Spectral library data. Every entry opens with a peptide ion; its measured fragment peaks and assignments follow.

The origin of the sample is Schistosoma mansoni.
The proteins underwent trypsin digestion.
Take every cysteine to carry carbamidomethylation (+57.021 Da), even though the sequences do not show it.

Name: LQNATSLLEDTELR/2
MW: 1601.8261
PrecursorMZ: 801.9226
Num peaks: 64
120.08 179
129.10 61
131.12 365
136.08 192
147.11 51
155.08 37
158.09 57 y1-NH3
171.08 45
173.13 88 int. SL-CO
175.12 253 y1
182.05 80
186.09 45 int. NA
197.13 48
199.18 39
201.12 56 int. SL
208.10 43
212.10 70
216.10 48
225.12 135 b2-NH3
226.08 44
227.10 37
242.15 455 b2
243.11 65 int. QN
244.17 143
263.07 64
269.13 71
283.14 38
288.20 215 y2
297.12 35
314.15 45 int. QNA
317.18 146
339.17 48 b3-NH3
356.19 135 b3
377.12 59
382.21 34
398.17 38
398.60 133
427.23 53 b4
469.24 40
485.25 35
493.25 40
518.29 472 y4
549.28 103
633.32 162 y5
713.29 37
762.36 394 y6
875.45 550 y7
888.46 122
901.48 46
949.44 47
979.54 41
988.53 374 y8
1028.47 42
1042.48 75
1045.48 211
1075.56 721 y9
1132.58 69
1176.61 873 y10
1182.58 55
1247.65 250 y11
1260.37 49
1344.67 73 y12-NH3
1361.69 999 y12
1594.38 343
Reliability: 0.99

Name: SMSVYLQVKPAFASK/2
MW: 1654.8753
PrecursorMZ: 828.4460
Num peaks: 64
129.10 203 y1-H2O
130.09 78 y1-NH3
136.08 220 imm(Y)
143.08 206
147.11 101 y1
159.11 76 int. SV-CO
169.10 50 int. PA
187.11 41 int. SV
191.08 217 a2
216.13 36 y2-H2O
219.08 315 b2
228.13 26 int. QV
234.14 175 y2
242.15 101 int. LQ
249.16 82 int. YL-CO
263.14 53 int. VY
277.15 49 int. YL
288.10 558 b3-H2O
300.14 43
305.18 99 y3
306.11 298 b3
316.17 111 int. PAF
341.22 28 int. LQV
350.17 90 int. SVY
359.17 75
359.21 22
369.16 29
377.18 27 a4
387.17 350 b4-H2O
387.20 89 int. PAFA
393.80 35
405.18 82 b4
405.21 139 int. YLQ
419.19 28
444.26 49 int. KPAF
445.24 25
452.25 106 y4
456.23 44
474.24 51 int. PAFAS
504.28 23 int. VYLQ
514.27 23
515.30 97
532.22 24
540.25 46 a5
550.23 64 b5-H2O
568.24 23 b5
602.33 106 y6-H2O
614.36 23
620.34 999 y6
663.31 43 b6-H2O
725.40 32
730.43 49 y7-H2O
742.43 22
748.43 456 y7
847.50 308 y8
957.55 83 y9-H2O
958.53 266 y9-NH3
975.56 235 y9
1088.64 407 y10
1251.71 388 y11
1314.79 21
1437.80 88 y13
1575.04 97
1575.30 90
Reliability: 0.99

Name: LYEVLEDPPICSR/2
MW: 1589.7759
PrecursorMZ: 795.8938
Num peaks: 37
120.08 20
129.10 33
136.08 112 imm(Y)
158.09 22 y1-NH3
175.12 50 y1
183.11 19
201.12 19 int. EV-CO
229.12 18 int. EV
232.11 50
243.13 14 int. LE
249.16 165 a2
277.15 133 b2
293.11 52 int. YE
317.13 55
321.16 39
330.09 16
338.18 89
342.20 10 int. EVL
358.16 11 int. LED
392.18 35 int. YEV
406.20 132 b3
459.13 29
505.27 37 b4
632.32 15 y5
638.37 19
711.36 17 y6-H2O
712.35 41 y6-NH3
729.37 999 y6
843.36 18
844.40 15 y7
973.44 26 y8
995.59 12
1062.59 10
1086.52 49 y9
1161.65 23
1479.59 10
1608.94 13
Reliability: 0.99

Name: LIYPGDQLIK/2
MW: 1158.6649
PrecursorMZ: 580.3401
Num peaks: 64
80.66 22
84.04 13 imm(Q-NH3)
84.08 71 imm(K-NH3)
86.10 830 imm(L/I)
91.05 31
99.76 11
101.07 15 imm(Q)
110.07 24
120.08 89
129.10 53 y1-H2O
130.09 37 y1-NH3
136.08 488 imm(Y)
147.11 74 y1
175.12 36
199.18 747 a2
201.12 22
227.18 391 b2
233.13 33
242.15 17 int. QL
244.09 18 int. DQ
249.16 12
260.20 27 y2
264.84 11
270.11 137 int. PGD
287.14 31
288.20 13
301.11 28 int. GDQ
345.22 14
357.18 19 int. DQL
362.20 13
370.17 18
373.28 28 y3
398.17 115 int. PGDQ
400.22 12
401.65 20
414.20 42 int. GDQL
433.17 16 int. YPGD
483.26 90
483.33 11 y4-H2O
484.31 46 y4-NH3
488.28 17
493.24 26
494.22 56
501.34 69 y4
511.25 286 int. PGDQL
584.32 16
596.34 54
606.33 20
616.36 16 y5
624.33 105 int. PGDQLI
642.34 19
646.36 85
673.39 207 y6
674.31 49
689.36 12
711.07 11
733.78 12
770.44 999 y7
787.40 23 b7
855.07 12
873.51 14
915.49 39 y8-H2O
933.50 386 y8
1127.83 15
Reliability: 0.99